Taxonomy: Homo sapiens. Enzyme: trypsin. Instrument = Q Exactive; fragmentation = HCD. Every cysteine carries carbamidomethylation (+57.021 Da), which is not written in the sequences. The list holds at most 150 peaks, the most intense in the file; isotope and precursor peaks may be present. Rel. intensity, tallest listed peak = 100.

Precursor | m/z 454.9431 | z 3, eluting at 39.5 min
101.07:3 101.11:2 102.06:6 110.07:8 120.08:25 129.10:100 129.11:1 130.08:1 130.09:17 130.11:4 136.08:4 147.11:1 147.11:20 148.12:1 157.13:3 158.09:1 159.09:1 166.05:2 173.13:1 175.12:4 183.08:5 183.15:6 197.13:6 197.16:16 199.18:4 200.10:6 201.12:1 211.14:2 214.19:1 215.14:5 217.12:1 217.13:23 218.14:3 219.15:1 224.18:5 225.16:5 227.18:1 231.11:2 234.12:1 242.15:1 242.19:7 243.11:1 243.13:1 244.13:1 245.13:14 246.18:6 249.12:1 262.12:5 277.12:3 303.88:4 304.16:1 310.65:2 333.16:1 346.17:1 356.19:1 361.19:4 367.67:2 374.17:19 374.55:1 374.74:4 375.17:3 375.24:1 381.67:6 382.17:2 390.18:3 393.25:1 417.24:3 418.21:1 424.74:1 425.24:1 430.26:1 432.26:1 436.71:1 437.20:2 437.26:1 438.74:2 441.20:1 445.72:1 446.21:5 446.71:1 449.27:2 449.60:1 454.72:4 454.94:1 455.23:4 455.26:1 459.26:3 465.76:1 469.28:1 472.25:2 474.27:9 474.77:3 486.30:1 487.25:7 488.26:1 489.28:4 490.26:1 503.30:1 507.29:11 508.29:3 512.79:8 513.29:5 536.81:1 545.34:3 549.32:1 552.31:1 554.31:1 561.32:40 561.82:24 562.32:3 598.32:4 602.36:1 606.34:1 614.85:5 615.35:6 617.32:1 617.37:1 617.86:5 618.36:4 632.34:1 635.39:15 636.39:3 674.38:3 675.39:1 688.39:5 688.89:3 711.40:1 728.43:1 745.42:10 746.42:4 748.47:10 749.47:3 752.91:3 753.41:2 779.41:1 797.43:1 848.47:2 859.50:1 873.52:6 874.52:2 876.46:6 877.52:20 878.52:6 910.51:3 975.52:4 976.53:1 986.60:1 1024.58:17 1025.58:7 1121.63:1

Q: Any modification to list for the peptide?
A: No.

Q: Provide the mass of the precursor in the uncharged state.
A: In daltons, 1361.807, from (m/z − 1.00728) × 3.

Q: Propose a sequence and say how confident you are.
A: KLPFEIKNFVK (prob. 0.99)

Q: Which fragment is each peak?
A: 129.10: y1-H2O | 561.32: y9++ | 120.08: immonium F | 561.82: y9++ iso1 | 147.11: y1 | 877.52: y7 | 374.17: int. PFE | 130.09: y1-NH3 | 1024.58: y8 | 635.39: y5 | 507.29: y4 | 748.47: y6 | 512.79: y8++ | 487.25: int. LPFE | 242.19: b2 | 1025.58: y8 iso1 | 102.06: immonium E | 878.52: y7 iso1 | 615.35: b5 | 197.13: y3++ | 246.18: y2 | 617.86: y10++ | 225.16: b2-NH3 | 224.18: b2-H2O | 513.29: y8++ iso1 | 374.74: y6++ | 361.19: int. NFV | 618.36: y10++ iso1 | 598.32: b5-NH3 | 489.28: y4-H2O | 636.39: y5 iso1 | 508.29: y4 iso1 | 562.32: y9++ iso2 | 375.17: int. PFE iso1 | 749.47: y6 iso1 | 449.27: precursor-NH3+++ | 101.11: a1 | 449.60: precursor-NH3+++ iso1 | 454.94: precursor+++ | 374.55: y9+++ | 728.43: b6 | 393.25: y3 | 552.31: y9-H2O++ | 214.19: a2 | 430.26: y7-H2O++ | 375.24: y3-H2O | 859.50: y7-H2O | 148.12: y1 iso1 | 486.30: b4 | 711.40: b6-NH3 | 1121.63: y9 | 488.26: int. LPFE iso1 | 490.26: y4-NH3 | 503.30: int. IKNF | 469.28: b4-NH3